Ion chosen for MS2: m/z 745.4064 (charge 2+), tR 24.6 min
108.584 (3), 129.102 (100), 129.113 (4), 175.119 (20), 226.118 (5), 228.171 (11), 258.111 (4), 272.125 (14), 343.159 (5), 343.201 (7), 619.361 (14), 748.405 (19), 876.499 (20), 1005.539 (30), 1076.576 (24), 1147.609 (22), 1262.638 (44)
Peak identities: 1262.638: y11; 1005.539: y8; 1076.576: y9; 1147.609: y10; 175.119: y1; 876.499: y7; 748.405: y6; 619.361: y5; 272.125: internal AAE; 228.171: b2; 343.201: b3; 129.113: immonium R; 258.111: internal DAA
Peptide candidates: {"VKDAAEKEMSLIR": "secure"}
Modified residues: none | Calculated monoisotopic mass: 1488.7970 Da | Error: +0.8 ppm | Explained intensity: 67% | Backbone bonds with an ion: 8 of 12 | Source protein: DNA-directed RNA polymerase subunit beta' (rpoC, A0AAJ5VCT3) | Residues: 197-209 | Measured neutral mass: 1488.798 Da

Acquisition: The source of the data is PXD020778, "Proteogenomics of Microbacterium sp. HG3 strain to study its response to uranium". The sample derives from Microbacterium sp. Recorded for this sample: strain: HG3. The sample was digested using trypsin. Note that the instrument was Q Exactive HF.